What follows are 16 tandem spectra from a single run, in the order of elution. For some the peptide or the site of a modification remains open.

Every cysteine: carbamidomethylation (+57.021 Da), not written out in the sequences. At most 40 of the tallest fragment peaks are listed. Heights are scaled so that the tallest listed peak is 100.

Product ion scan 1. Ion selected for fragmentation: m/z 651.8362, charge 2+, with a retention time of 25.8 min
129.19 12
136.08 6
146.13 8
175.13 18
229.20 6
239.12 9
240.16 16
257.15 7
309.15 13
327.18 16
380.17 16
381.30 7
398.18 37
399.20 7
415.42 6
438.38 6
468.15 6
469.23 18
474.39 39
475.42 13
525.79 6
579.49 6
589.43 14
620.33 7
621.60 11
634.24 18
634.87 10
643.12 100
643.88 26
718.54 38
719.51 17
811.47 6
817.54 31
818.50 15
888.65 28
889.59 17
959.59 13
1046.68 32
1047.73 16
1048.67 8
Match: QQSAAVEN[Deamidated]SLVR [0.95]
Modified residues: deamidation on N8 | From protein: Myosin heavy chain, putative (TGME49_258060, A0A125YSN0) | Taxon: Toxoplasma gondii | Residues the ladder does not order: S9-V11
Peak identities:
129.19 12 n/a
136.08 6 n/a
146.13 8 n/a
175.13 18 y1+
229.20 6 a2+
239.12 9 b2-H2O+
240.16 16 b2-NH3+
257.15 7 n/a
309.15 13 n/a
327.18 16 b3-NH3+
380.17 16 n/a
381.30 7 n/a
398.18 37 b4-NH3+
399.20 7 b4-NH3+ isotope
415.42 6 b4+
438.38 6 n/a
468.15 6 n/a
469.23 18 b5-NH3+
474.39 39 y4+
475.42 13 y4+ isotope
525.79 6 n/a
579.49 6 n/a
589.43 14 y5+
620.33 7 n/a
621.60 11 n/a
634.24 18 n/a
634.87 10 n/a
643.12 100 precursor-H2O++
643.88 26 n/a
718.54 38 y6+
719.51 17 y6+ isotope
811.47 6 b8-H2O+
817.54 31 y7+
818.50 15 y7+ isotope
888.65 28 y8+
889.59 17 y8+ isotope
959.59 13 y9+
1046.68 32 y10+
1047.73 16 y10+ isotope
1048.67 8 n/a

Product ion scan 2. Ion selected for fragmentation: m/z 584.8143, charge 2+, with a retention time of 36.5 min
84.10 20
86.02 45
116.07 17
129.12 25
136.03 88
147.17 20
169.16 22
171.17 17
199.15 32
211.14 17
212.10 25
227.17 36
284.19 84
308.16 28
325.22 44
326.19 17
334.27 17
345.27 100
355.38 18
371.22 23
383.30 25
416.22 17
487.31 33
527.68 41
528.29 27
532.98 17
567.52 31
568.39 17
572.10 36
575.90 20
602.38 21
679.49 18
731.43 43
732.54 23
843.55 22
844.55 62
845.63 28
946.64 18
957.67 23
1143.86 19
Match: NPLLQ[Deamidated]DAAPTK [0.99]
Modified residues: deamidation on Q5 | From protein: Microprotein domain-containing protein (TGME49_208440, A0A125YPQ5) | Taxon: Toxoplasma gondii | Residues the ladder does not order: P9-T10
Peak identities:
84.10 20 n/a
86.02 45 immonium L/I
116.07 17 n/a
129.12 25 y1-H2O+
136.03 88 n/a
147.17 20 y1+
169.16 22 n/a
171.17 17 n/a
199.15 32 n/a
211.14 17 n/a
212.10 25 b2+
227.17 36 n/a
284.19 84 n/a
308.16 28 b3-NH3+
325.22 44 b3+
326.19 17 n/a
334.27 17 n/a
345.27 100 y3+
355.38 18 n/a
371.22 23 n/a
383.30 25 n/a
416.22 17 y4+
487.31 33 y5+
527.68 41 y10++
528.29 27 n/a
532.98 17 n/a
567.52 31 b5+
568.39 17 n/a
572.10 36 n/a
575.90 20 precursor-H2O++
602.38 21 y6+
679.49 18 n/a
731.43 43 y7+
732.54 23 y7+ isotope
843.55 22 n/a
844.55 62 y8+
845.63 28 y8+ isotope
946.64 18 n/a
957.67 23 y9+
1143.86 19 n/a

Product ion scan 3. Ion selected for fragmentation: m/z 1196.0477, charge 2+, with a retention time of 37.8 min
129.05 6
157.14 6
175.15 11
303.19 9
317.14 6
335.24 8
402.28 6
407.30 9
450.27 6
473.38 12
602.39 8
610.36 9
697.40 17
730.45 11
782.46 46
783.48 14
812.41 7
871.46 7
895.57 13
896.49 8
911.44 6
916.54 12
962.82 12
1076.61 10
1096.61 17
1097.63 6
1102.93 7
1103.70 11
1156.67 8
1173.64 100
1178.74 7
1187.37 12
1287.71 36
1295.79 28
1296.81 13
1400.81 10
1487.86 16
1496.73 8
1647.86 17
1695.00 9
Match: HLRPYDIPTSN[Deamidated]GQVDSCDTSK [0.95]
Modified residues: deamidation on N11 | From protein: Alveolin domain containing intermediate filament IMC14 (ALV9, A0A125YGR4) | Taxon: Toxoplasma gondii | Residues the ladder does not order: H1-R3, P4-D6, P8-N11, G12-Q13, T19-K21
Peak identities:
129.05 6 n/a
157.14 6 n/a
175.15 11 n/a
303.19 9 n/a
317.14 6 y3-H2O+
335.24 8 y3+
402.28 6 n/a
407.30 9 b3+
450.27 6 y4+
473.38 12 n/a
602.39 8 n/a
610.36 9 y5+
697.40 17 y6+
730.45 11 n/a
782.46 46 b6+
783.48 14 b6+ isotope
812.41 7 y7+
871.46 7 n/a
895.57 13 b7+
896.49 8 b7+ isotope
911.44 6 y8+
916.54 12 n/a
962.82 12 n/a
1076.61 10 b9-NH3+
1096.61 17 y10+
1097.63 6 y10+ isotope
1102.93 7 n/a
1103.70 11 n/a
1156.67 8 n/a
1173.64 100 n/a
1178.74 7 n/a
1187.37 12 precursor-H2O++
1287.71 36 n/a
1295.79 28 b11+
1296.81 13 b11+ isotope
1400.81 10 n/a
1487.86 16 n/a
1496.73 8 y14+
1647.86 17 n/a
1695.00 9 b15+

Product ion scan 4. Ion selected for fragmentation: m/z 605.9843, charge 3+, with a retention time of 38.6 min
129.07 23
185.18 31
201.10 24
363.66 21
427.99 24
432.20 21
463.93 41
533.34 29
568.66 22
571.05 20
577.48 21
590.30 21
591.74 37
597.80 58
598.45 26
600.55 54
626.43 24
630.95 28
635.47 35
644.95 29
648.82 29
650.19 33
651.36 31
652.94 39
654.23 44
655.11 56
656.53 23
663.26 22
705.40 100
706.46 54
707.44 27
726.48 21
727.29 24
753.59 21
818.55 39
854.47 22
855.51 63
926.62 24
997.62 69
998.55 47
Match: RQLQEAEAALTATQER isolated at M+1 [0.99]
Modified residues: none | From protein: Uncharacterized protein (TGME49_226990, S8EXS4) | Taxon: Toxoplasma gondii | Residues the ladder does not order: R1-A6, T11-A12, Q14-R16
Peak identities:
129.07 23 n/a
185.18 31 n/a
201.10 24 n/a
363.66 21 b6++
427.99 24 n/a
432.20 21 y3+
463.93 41 b8++
533.34 29 y4+
568.66 22 n/a
571.05 20 n/a
577.48 21 n/a
590.30 21 n/a
591.74 37 n/a
597.80 58 n/a
598.45 26 n/a
600.55 54 n/a
626.43 24 n/a
630.95 28 n/a
635.47 35 n/a
644.95 29 n/a
648.82 29 n/a
650.19 33 n/a
651.36 31 n/a
652.94 39 n/a
654.23 44 n/a
655.11 56 n/a
656.53 23 n/a
663.26 22 n/a
705.40 100 y6+
706.46 54 y6+ isotope
707.44 27 n/a
726.48 21 b6+
727.29 24 n/a
753.59 21 n/a
818.55 39 y7+
854.47 22 n/a
855.51 63 b7+
926.62 24 b8+
997.62 69 b9+
998.55 47 b9+ isotope

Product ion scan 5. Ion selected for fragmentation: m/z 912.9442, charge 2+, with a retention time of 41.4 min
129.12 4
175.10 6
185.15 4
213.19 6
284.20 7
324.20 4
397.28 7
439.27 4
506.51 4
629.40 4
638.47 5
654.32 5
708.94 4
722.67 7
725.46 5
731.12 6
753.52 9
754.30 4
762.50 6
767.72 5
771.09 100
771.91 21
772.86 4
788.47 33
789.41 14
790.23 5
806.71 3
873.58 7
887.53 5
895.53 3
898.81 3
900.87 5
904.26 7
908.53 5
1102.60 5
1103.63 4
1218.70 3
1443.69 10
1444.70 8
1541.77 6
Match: VLAPPEDNTVPGENSER isolated at M+1 [0.90]
Modified residues: none | From protein: Uncharacterized protein (TGME49_265770, S8EW80) | Taxon: Toxoplasma gondii | Residues the ladder does not order: V1-L2, P5-D7, N8-T9, P11-E16
Peak identities:
129.12 4 n/a
175.10 6 y1+
185.15 4 a2+
213.19 6 b2+
284.20 7 b3+
324.20 4 n/a
397.28 7 n/a
439.27 4 n/a
506.51 4 n/a
629.40 4 n/a
638.47 5 n/a
654.32 5 n/a
708.94 4 n/a
722.67 7 n/a
725.46 5 n/a
731.12 6 n/a
753.52 9 n/a
754.30 4 n/a
762.50 6 n/a
767.72 5 n/a
771.09 100 y14++
771.91 21 n/a
772.86 4 n/a
788.47 33 y7+
789.41 14 y7+ isotope
790.23 5 n/a
806.71 3 n/a
873.58 7 n/a
887.53 5 y8+
895.53 3 n/a
898.81 3 n/a
900.87 5 n/a
904.26 7 n/a
908.53 5 n/a
1102.60 5 y10+
1103.63 4 y10+ isotope
1218.70 3 n/a
1443.69 10 y13+
1444.70 8 y13+ isotope
1541.77 6 n/a

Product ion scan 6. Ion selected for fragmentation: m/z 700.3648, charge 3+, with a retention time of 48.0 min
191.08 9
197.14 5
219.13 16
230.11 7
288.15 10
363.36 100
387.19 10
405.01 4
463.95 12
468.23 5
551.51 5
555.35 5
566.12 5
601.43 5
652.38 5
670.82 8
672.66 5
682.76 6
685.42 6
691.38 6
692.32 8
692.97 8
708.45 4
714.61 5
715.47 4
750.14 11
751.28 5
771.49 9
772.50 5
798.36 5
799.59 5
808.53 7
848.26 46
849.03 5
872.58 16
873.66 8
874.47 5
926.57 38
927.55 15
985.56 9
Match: M[Oxidation]ASVPVN[Deamidated]GVTTVPVEGGPSRK [0.65] / other [0.35]
Peak identities:
191.08 9 a2+
197.14 5 n/a
219.13 16 b2+
230.11 7 n/a
288.15 10 b3-H2O+
363.36 100 n/a
387.19 10 b4-H2O+
405.01 4 n/a
463.95 12 y9++
468.23 5 n/a
551.51 5 n/a
555.35 5 n/a
566.12 5 n/a
601.43 5 n/a
652.38 5 n/a
670.82 8 n/a
672.66 5 n/a
682.76 6 n/a
685.42 6 b14++
691.38 6 n/a
692.32 8 n/a
692.97 8 n/a
708.45 4 n/a
714.61 5 n/a
715.47 4 n/a
750.14 11 y15++ or b15++
751.28 5 n/a
771.49 9 n/a
772.50 5 n/a
798.36 5 n/a
799.59 5 y16++
808.53 7 n/a
848.26 46 y17++
849.03 5 n/a
872.58 16 b9+
873.66 8 b9+ isotope
874.47 5 n/a
926.57 38 y9+
927.55 15 y9+ isotope
985.56 9 n/a

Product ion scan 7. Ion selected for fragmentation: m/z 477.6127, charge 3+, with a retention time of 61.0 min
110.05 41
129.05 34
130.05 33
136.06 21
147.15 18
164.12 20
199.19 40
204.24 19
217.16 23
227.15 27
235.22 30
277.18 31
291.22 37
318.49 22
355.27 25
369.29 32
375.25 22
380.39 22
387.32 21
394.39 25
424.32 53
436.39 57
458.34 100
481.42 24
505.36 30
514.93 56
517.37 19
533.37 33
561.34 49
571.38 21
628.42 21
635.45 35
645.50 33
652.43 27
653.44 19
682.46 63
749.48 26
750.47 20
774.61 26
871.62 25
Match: RVLPSEITM[Oxidation]LVR isolated at M+1 [0.99]
Modified residues: oxidation on M9 | From protein: Pyrroline-5-carboxylate reductase (TGME49_271610, S8EYL8) | Taxon: Toxoplasma gondii | Residues the ladder does not order: R1-L3, P4-S5, T8-M9, L10-R12
Peak identities:
110.05 41 n/a
129.05 34 a1+ or b2++
130.05 33 n/a
136.06 21 n/a
147.15 18 n/a
164.12 20 n/a
199.19 40 n/a
204.24 19 n/a
217.16 23 n/a
227.15 27 n/a
235.22 30 n/a
277.18 31 b5++
291.22 37 n/a
318.49 22 y5++
355.27 25 n/a
369.29 32 b3+
375.25 22 n/a
380.39 22 n/a
387.32 21 y3+
394.39 25 n/a
424.32 53 n/a
436.39 57 n/a
458.34 100 n/a
481.42 24 n/a
505.36 30 n/a
514.93 56 n/a
517.37 19 y4-NH3+
533.37 33 n/a
561.34 49 n/a
571.38 21 n/a
628.42 21 b11++ or y11-H2O++
635.45 35 y5+
645.50 33 n/a
652.43 27 n/a
653.44 19 n/a
682.46 63 b6+
749.48 26 n/a
750.47 20 n/a
774.61 26 n/a
871.62 25 n/a

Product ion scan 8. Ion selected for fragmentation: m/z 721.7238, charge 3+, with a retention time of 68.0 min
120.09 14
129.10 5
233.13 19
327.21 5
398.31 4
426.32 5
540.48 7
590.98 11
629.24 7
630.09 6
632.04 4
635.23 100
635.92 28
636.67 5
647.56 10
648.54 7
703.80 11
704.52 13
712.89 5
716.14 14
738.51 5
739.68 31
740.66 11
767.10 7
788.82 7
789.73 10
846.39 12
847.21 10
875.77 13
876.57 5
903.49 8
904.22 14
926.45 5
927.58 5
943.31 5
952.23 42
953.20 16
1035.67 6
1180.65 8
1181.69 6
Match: FLPNN[Deamidated]VAILPRPPGSGQGAEK [0.60] / FLPN[Deamidated]NVAILPRPPGSGQGAEK [0.25]
From protein: Rhoptry metalloprotease toxolysin TLN1 (TLN1, S8G9G0) | Taxon: Toxoplasma gondii
Peak identities (first sequence):
120.09 14 immonium F
129.10 5 y1-H2O+
233.13 19 a2+
327.21 5 n/a
398.31 4 n/a
426.32 5 n/a
540.48 7 n/a
590.98 11 y12++
629.24 7 n/a
630.09 6 n/a
632.04 4 n/a
635.23 100 y19+++
635.92 28 n/a
636.67 5 n/a
647.56 10 y13++
648.54 7 n/a
703.80 11 y14++
704.52 13 n/a
712.89 5 n/a
716.14 14 n/a
738.51 5 n/a
739.68 31 y15++
740.66 11 n/a
767.10 7 n/a
788.82 7 y16++
789.73 10 n/a
846.39 12 y17++
847.21 10 n/a
875.77 13 n/a
876.57 5 n/a
903.49 8 y18++
904.22 14 n/a
926.45 5 n/a
927.58 5 n/a
943.31 5 n/a
952.23 42 y19++
953.20 16 n/a
1035.67 6 n/a
1180.65 8 y12+
1181.69 6 y12+ isotope

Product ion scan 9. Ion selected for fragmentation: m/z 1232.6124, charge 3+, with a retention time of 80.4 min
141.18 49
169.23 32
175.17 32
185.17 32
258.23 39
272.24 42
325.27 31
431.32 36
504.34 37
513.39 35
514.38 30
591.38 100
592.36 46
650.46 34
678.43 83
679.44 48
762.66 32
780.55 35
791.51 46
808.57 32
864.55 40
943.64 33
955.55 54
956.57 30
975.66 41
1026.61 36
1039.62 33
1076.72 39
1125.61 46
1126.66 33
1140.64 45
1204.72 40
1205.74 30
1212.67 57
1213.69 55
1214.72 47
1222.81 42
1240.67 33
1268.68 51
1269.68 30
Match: LQQTPVLYPSQQADDGVQSGSLLQTTM[Oxidation]SLSSNQR isolated at M+2 [0.90]
Modified residues: oxidation on M27 | From protein: Cysteine repeat modular protein B (TGRH88_015880, A0A7J6KC99) | Taxon: Toxoplasma gondii | Residues the ladder does not order: L1-L7, P9-L23, T26-M27, S28-L29, S31-Q33
Peak identities:
141.18 49 n/a
169.23 32 n/a
175.17 32 y1+
185.17 32 n/a
258.23 39 n/a
272.24 42 n/a
325.27 31 n/a
431.32 36 n/a
504.34 37 y4+
513.39 35 n/a
514.38 30 n/a
591.38 100 y5+
592.36 46 y5+ isotope
650.46 34 b6-NH3+
678.43 83 n/a
679.44 48 n/a
762.66 32 n/a
780.55 35 b7+
791.51 46 y7+
808.57 32 n/a
864.55 40 n/a
943.64 33 b8+
955.55 54 n/a
956.57 30 n/a
975.66 41 n/a
1026.61 36 n/a
1039.62 33 y9+
1076.72 39 n/a
1125.61 46 n/a
1126.66 33 n/a
1140.64 45 y10+
1204.72 40 b23-H2O++
1205.74 30 n/a
1212.67 57 n/a
1213.69 55 n/a
1214.72 47 n/a
1222.81 42 n/a
1240.67 33 n/a
1268.68 51 y11+
1269.68 30 y11+ isotope

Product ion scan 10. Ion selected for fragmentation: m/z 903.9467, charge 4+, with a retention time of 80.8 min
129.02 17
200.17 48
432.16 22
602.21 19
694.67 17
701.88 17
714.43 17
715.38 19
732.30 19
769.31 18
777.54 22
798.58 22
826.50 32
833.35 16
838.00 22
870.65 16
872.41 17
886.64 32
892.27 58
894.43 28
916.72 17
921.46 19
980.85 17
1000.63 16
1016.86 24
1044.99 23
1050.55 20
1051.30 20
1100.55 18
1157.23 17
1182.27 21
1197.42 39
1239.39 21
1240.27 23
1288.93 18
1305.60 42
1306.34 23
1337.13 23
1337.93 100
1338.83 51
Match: AQIAVDNNIPVNFQSLDYFDRQEFVEM[Oxidation]HKK isolated at M+1 [0.90]
Modified residues: oxidation on M27 | From protein: Uncharacterized protein (TGME49_297810, A0A125YGW7) | Taxon: Toxoplasma gondii | Residues the ladder does not order: A1-Q2, I3-N8, F13-Q14, S15-K30
Peak identities:
129.02 17 y1-H2O+
200.17 48 b2+
432.16 22 n/a
602.21 19 n/a
694.67 17 n/a
701.88 17 n/a
714.43 17 n/a
715.38 19 n/a
732.30 19 n/a
769.31 18 y6-H2O+
777.54 22 n/a
798.58 22 n/a
826.50 32 b8+
833.35 16 n/a
838.00 22 n/a
870.65 16 n/a
872.41 17 n/a
886.64 32 n/a
892.27 58 n/a
894.43 28 n/a
916.72 17 n/a
921.46 19 b9-H2O+
980.85 17 n/a
1000.63 16 n/a
1016.86 24 n/a
1044.99 23 y16++
1050.55 20 n/a
1051.30 20 n/a
1100.55 18 n/a
1157.23 17 n/a
1182.27 21 y18++
1197.42 39 n/a
1239.39 21 y19++
1240.27 23 n/a
1288.93 18 y20++
1305.60 42 n/a
1306.34 23 n/a
1337.13 23 y21++
1337.93 100 n/a
1338.83 51 n/a

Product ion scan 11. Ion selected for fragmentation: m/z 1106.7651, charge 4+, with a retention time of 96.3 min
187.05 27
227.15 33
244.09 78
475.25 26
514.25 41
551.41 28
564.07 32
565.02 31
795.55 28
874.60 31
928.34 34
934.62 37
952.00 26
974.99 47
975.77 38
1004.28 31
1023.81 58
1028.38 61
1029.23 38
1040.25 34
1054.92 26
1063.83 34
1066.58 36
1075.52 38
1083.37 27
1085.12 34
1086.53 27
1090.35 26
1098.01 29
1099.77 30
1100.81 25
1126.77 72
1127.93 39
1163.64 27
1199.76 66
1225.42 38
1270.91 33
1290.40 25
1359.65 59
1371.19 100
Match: DAGAPETADPTADRELNEEEEEAALLDSDLEPQEILAYHR isolated at M+1 [0.60] / other [0.40]
Peak identities:
187.05 27 b2+
227.15 33 n/a
244.09 78 b3+
475.25 26 y3+
514.25 41 n/a
551.41 28 n/a
564.07 32 y9++
565.02 31 n/a
795.55 28 n/a
874.60 31 n/a
928.34 34 n/a
934.62 37 n/a
952.00 26 n/a
974.99 47 n/a
975.77 38 n/a
1004.28 31 n/a
1023.81 58 n/a
1028.38 61 n/a
1029.23 38 n/a
1040.25 34 n/a
1054.92 26 n/a
1063.83 34 n/a
1066.58 36 n/a
1075.52 38 n/a
1083.37 27 n/a
1085.12 34 n/a
1086.53 27 n/a
1090.35 26 n/a
1098.01 29 n/a
1099.77 30 n/a
1100.81 25 n/a
1126.77 72 y9+
1127.93 39 y9+ isotope
1163.64 27 n/a
1199.76 66 n/a
1225.42 38 n/a
1270.91 33 n/a
1290.40 25 n/a
1359.65 59 n/a
1371.19 100 n/a

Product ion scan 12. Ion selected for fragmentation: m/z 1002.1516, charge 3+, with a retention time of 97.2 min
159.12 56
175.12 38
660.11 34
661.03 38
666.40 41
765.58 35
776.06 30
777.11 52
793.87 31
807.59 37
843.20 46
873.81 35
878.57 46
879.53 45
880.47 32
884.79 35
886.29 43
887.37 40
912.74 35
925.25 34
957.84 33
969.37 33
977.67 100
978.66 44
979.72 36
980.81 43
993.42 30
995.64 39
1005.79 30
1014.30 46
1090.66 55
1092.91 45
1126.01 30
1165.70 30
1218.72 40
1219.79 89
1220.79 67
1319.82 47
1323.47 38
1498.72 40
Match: AGVEAAEHETDSTEAWTQLVTNEVFLR isolated at M+1 [0.90]
Modified residues: none | From protein: Transmembrane protein (TGME49_246978, S8ERQ6) | Taxon: Toxoplasma gondii | Residues the ladder does not order: A1-A15, T21-L26
Peak identities:
159.12 56 immonium W
175.12 38 y1+
660.11 34 n/a
661.03 38 n/a
666.40 41 n/a
765.58 35 n/a
776.06 30 n/a
777.11 52 n/a
793.87 31 n/a
807.59 37 n/a
843.20 46 b16++
873.81 35 n/a
878.57 46 y7+
879.53 45 n/a
880.47 32 n/a
884.79 35 n/a
886.29 43 n/a
887.37 40 n/a
912.74 35 n/a
925.25 34 n/a
957.84 33 b18++
969.37 33 n/a
977.67 100 y8+
978.66 44 y8+ isotope
979.72 36 n/a
980.81 43 n/a
993.42 30 n/a
995.64 39 n/a
1005.79 30 n/a
1014.30 46 b19++
1090.66 55 y9+
1092.91 45 n/a
1126.01 30 n/a
1165.70 30 n/a
1218.72 40 y10+
1219.79 89 n/a
1220.79 67 n/a
1319.82 47 y11+
1323.47 38 n/a
1498.72 40 b15+

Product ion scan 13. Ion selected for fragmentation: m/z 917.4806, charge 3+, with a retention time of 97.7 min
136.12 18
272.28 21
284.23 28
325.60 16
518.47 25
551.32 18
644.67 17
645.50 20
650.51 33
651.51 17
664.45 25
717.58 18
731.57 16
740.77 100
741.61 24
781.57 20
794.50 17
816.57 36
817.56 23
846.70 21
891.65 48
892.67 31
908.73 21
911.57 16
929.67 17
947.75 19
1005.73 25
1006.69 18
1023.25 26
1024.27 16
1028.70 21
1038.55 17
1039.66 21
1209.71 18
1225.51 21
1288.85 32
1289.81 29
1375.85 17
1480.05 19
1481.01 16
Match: M[Oxidation]PFASSGGGNLLLLSPSVNPGSPPAIPR isolated at M+1 [0.40] / M[Oxidation]PFASSGGGN[Deamidated]LLLLSPSVNPGSPPAIPR [0.20] / M[Oxidation]PFASSGGGNLLLLSPSVN[Deamidated]PGSPPAIPR [0.10] / other [0.30]
Peak identities (first sequence):
136.12 18 n/a
272.28 21 y2+
284.23 28 n/a
325.60 16 n/a
518.47 25 b11++
551.32 18 n/a
644.67 17 n/a
645.50 20 n/a
650.51 33 y6+
651.51 17 y6+ isotope
664.45 25 n/a
717.58 18 n/a
731.57 16 b15++
740.77 100 n/a
741.61 24 n/a
781.57 20 n/a
794.50 17 y8+
816.57 36 n/a
817.56 23 n/a
846.70 21 n/a
891.65 48 y9+
892.67 31 y9+ isotope
908.73 21 n/a
911.57 16 precursor-H2O+++
929.67 17 n/a
947.75 19 n/a
1005.73 25 y10+
1006.69 18 y10+ isotope
1023.25 26 n/a
1024.27 16 n/a
1028.70 21 y21++
1038.55 17 n/a
1039.66 21 n/a
1209.71 18 n/a
1225.51 21 n/a
1288.85 32 y13+
1289.81 29 y13+ isotope
1375.85 17 y14+
1480.05 19 n/a
1481.01 16 n/a

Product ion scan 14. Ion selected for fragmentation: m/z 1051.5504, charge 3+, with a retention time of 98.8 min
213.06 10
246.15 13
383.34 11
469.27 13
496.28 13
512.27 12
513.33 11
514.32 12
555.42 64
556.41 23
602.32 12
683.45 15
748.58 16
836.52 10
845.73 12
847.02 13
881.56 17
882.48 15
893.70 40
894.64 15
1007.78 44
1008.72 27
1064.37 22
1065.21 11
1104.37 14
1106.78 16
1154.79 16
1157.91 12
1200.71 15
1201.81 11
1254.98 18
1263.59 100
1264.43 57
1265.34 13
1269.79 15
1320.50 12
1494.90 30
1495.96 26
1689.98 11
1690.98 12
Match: LVVTPQSGVPSSASLSM[Oxidation]PQ[Deamidated]DFNPLQPLVAR [0.65] / LVVTPQ[Deamidated]SGVPSSASLSM[Oxidation]PQDFNPLQPLVAR [0.10] / LVVTPQSGVPSSASLSM[Oxidation]PQDFNPLQPLVAR isolated at M+1 [0.10] / other [0.15]
From protein: Transmembrane protein (TGME49_311230, A0A125YPQ0) | Taxon: Toxoplasma gondii
Peak identities (first sequence):
213.06 10 n/a
246.15 13 y2+
383.34 11 n/a
469.27 13 n/a
496.28 13 n/a
512.27 12 n/a
513.33 11 n/a
514.32 12 n/a
555.42 64 y5+
556.41 23 y5+ isotope
602.32 12 n/a
683.45 15 y6+
748.58 16 y13++
836.52 10 n/a
845.73 12 n/a
847.02 13 n/a
881.56 17 b9+
882.48 15 n/a
893.70 40 y8+
894.64 15 y8+ isotope
1007.78 44 y9+
1008.72 27 y9+ isotope
1064.37 22 n/a
1065.21 11 n/a
1104.37 14 n/a
1106.78 16 n/a
1154.79 16 y10+
1157.91 12 n/a
1200.71 15 n/a
1201.81 11 n/a
1254.98 18 n/a
1263.59 100 n/a
1264.43 57 n/a
1265.34 13 n/a
1269.79 15 y11+
1320.50 12 n/a
1494.90 30 n/a
1495.96 26 n/a
1689.98 11 n/a
1690.98 12 n/a

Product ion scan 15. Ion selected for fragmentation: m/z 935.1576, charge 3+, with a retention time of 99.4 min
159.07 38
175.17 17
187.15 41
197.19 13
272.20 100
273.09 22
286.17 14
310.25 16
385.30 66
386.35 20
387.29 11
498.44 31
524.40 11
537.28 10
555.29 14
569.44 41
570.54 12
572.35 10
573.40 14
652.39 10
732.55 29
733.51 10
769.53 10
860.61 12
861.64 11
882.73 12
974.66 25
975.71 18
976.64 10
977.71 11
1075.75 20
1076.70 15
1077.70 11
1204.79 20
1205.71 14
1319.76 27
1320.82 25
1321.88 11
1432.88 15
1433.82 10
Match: SVVN[Deamidated]ATPVILTQM[Oxidation]LDETNQYALLPR [0.85] / other [0.15]
Modified residues: deamidation on N4 and oxidation on M13 | From protein: Cytochrome p450 superfamily protein (TGME49_315770, S8EQL7) | Taxon: Toxoplasma gondii | Residues the ladder does not order: S1-V2, N4-T6, P7-V8, L10-M13
Peak identities:
159.07 38 a2+
175.17 17 y1+
187.15 41 b2+
197.19 13 n/a
272.20 100 y2+
273.09 22 n/a
286.17 14 b3+
310.25 16 n/a
385.30 66 y3+
386.35 20 y3+ isotope
387.29 11 n/a
498.44 31 y4+
524.40 11 n/a
537.28 10 n/a
555.29 14 b6-H2O+
569.44 41 y5+
570.54 12 y5+ isotope
572.35 10 n/a
573.40 14 b6+
652.39 10 b7-H2O+
732.55 29 y6+
733.51 10 y6+ isotope
769.53 10 b8+
860.61 12 y7+
861.64 11 n/a
882.73 12 b9+
974.66 25 y8+
975.71 18 y8+ isotope
976.64 10 n/a
977.71 11 b10-H2O+
1075.75 20 y9+
1076.70 15 y9+ isotope
1077.70 11 n/a
1204.79 20 y10+
1205.71 14 y10+ isotope
1319.76 27 y11+
1320.82 25 y11+ isotope
1321.88 11 n/a
1432.88 15 y12+
1433.82 10 y12+ isotope

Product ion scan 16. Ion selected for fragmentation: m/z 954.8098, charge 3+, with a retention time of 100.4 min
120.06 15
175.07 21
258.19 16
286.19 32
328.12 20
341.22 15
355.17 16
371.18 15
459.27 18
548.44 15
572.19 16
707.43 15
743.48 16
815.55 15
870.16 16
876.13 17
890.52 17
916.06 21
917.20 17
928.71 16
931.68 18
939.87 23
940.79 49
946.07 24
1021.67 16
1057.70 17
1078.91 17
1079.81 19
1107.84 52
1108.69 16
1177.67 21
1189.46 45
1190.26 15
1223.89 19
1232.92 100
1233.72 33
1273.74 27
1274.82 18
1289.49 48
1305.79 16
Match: N[Deamidated]GIISYGPEFDHLLQTCTTLAQQVR [0.75] / other [0.25]
Peak identities:
120.06 15 immonium F
175.07 21 y1+
258.19 16 a3+
286.19 32 b3+
328.12 20 n/a
341.22 15 n/a
355.17 16 n/a
371.18 15 a4+
459.27 18 n/a
548.44 15 n/a
572.19 16 n/a
707.43 15 n/a
743.48 16 n/a
815.55 15 y7+
870.16 16 n/a
876.13 17 n/a
890.52 17 n/a
916.06 21 n/a
917.20 17 n/a
928.71 16 n/a
931.68 18 n/a
939.87 23 n/a
940.79 49 n/a
946.07 24 n/a
1021.67 16 y17-H2O++
1057.70 17 n/a
1078.91 17 y18++
1079.81 19 n/a
1107.84 52 y19++
1108.69 16 n/a
1177.67 21 y10+
1189.46 45 y20++
1190.26 15 n/a
1223.89 19 n/a
1232.92 100 y21++
1233.72 33 n/a
1273.74 27 n/a
1274.82 18 n/a
1289.49 48 y22++
1305.79 16 y11+

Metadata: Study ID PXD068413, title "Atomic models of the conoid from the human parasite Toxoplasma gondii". Sample origin: Toxoplasma gondii. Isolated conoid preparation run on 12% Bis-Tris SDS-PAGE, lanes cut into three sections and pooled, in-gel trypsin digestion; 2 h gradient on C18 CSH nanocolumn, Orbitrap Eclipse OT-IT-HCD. The peptides come from proteins digested with trypsin. Mass spectrometer used: Orbitrap Eclipse. Expect fragment mass errors of up to 0.5 m/z.